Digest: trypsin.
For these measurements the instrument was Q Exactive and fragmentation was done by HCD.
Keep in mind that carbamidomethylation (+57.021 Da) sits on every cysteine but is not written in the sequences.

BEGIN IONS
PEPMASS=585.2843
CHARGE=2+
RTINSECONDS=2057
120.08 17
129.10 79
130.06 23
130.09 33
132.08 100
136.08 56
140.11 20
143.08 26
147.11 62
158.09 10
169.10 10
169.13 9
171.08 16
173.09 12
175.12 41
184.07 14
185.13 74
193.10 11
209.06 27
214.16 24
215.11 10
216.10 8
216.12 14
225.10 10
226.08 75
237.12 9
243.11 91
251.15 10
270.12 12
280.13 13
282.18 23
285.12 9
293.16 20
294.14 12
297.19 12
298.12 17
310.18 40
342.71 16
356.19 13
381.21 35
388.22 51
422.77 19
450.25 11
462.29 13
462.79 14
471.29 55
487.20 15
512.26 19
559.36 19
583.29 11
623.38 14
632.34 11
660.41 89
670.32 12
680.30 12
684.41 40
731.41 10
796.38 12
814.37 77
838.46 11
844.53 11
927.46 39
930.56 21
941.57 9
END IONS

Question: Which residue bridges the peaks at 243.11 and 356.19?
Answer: A gap of 113.08 fits leucine or isoleucine (L/I), residue mass 113.08.

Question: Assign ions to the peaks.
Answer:
* 147.11 = y1 +K
* 310.18 = y2 +Y
* 381.21 = y3 +A
* 512.26 = y4 +M
* 583.29 = y5 +A
* 814.37 = y8 +GSS
* 927.46 = y9 +I
* 243.11 = b2 +NQ
* 356.19 = b3 +I
* 129.10 = y1-H2O
* 130.09 = y1-NH3
* 225.10 = b2-H2O
* 226.08 = b2-NH3
* 215.11 = a2
* 136.08 = Y immonium

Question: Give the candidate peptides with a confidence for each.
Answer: {"NQIGSSAMAYK": "confident"}

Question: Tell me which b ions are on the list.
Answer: b2 and b3.

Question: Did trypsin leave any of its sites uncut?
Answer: No missed cleavages.